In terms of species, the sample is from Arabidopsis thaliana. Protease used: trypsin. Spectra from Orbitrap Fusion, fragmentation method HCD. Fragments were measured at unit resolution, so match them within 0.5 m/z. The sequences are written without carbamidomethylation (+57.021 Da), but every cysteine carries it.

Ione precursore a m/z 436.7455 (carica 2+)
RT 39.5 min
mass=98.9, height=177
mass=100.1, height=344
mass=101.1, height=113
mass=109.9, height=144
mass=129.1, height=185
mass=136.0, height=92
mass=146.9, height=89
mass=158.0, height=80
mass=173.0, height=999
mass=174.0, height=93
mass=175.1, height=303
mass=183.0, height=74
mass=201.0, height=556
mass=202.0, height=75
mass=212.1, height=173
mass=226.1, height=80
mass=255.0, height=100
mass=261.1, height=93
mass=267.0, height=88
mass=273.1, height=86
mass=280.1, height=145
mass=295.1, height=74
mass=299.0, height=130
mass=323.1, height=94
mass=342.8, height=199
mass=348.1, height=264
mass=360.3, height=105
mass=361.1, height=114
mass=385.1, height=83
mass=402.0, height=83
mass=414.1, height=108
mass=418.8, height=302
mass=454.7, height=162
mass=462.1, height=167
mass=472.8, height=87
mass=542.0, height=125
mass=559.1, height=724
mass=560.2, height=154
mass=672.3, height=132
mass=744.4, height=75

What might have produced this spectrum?
1. SLIPNSNK (99%)

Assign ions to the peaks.
146.9 is y1, 261.1 is y2, 348.1 is y3, 462.1 is y4, 559.1 is y5, 280.1 is y5++, 672.3 is y6, 201.0 is b2, 129.1 is y1-H2O, 183.0 is b2-H2O, 173.0 is a2, 560.2 is y5 M+1